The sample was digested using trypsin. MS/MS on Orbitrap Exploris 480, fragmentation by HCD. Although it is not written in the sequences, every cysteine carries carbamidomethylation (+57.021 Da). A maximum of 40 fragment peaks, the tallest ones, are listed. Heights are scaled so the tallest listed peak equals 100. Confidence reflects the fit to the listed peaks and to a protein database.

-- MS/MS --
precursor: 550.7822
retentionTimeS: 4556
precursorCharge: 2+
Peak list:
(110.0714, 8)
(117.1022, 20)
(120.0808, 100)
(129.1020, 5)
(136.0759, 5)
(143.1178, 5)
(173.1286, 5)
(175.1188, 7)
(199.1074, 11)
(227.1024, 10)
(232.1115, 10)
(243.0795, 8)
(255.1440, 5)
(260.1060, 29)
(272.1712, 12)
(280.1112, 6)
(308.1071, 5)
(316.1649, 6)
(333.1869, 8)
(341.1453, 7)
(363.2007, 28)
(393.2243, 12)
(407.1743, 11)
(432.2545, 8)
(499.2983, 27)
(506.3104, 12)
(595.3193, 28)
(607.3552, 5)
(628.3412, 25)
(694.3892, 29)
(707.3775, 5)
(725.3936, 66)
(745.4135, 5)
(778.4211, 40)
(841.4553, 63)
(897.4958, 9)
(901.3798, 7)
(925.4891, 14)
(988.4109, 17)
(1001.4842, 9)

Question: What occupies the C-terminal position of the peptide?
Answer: Arginine (R)

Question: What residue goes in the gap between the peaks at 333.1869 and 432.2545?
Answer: Between the peaks lies a gap of 99.0676, matching valine (V), for which the residue mass is 99.0684.

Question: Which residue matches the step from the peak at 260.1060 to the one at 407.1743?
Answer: Measured gap 147.0683 versus residue mass 147.0684: a match to phenylalanine (F).

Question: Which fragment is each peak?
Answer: 175.1188 [y1+]; 333.1869 [y3+]; 432.2545 [y4+]; 595.3193 [y5+]; 694.3892 [y6+]; 841.4553 [y7+]; 1001.4842 [y8+]; 260.1060 [b2+]; 407.1743 [b3+]; 316.1649 [y3-NH3+]; 232.1115 [a2+]; 280.1112 [int CF-CO]; 308.1071 [int CF]; 120.0808 [imm F]; 136.0759 [imm Y]

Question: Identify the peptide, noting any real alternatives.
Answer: VCFVYVGTR, very high
Apparently also in the isolation window: ALAHITGGGFPENIPR/3 at m/z 550.63, with 272.1712 [y2+]; 393.2243 [b4+]; 499.2983 [y4+]; 506.3104 [b5+]; 607.3552 [b6+]; 628.3412 [y5+]; 725.3936 [y6+]; 778.4211 [b9+]; 925.4891 [b10+]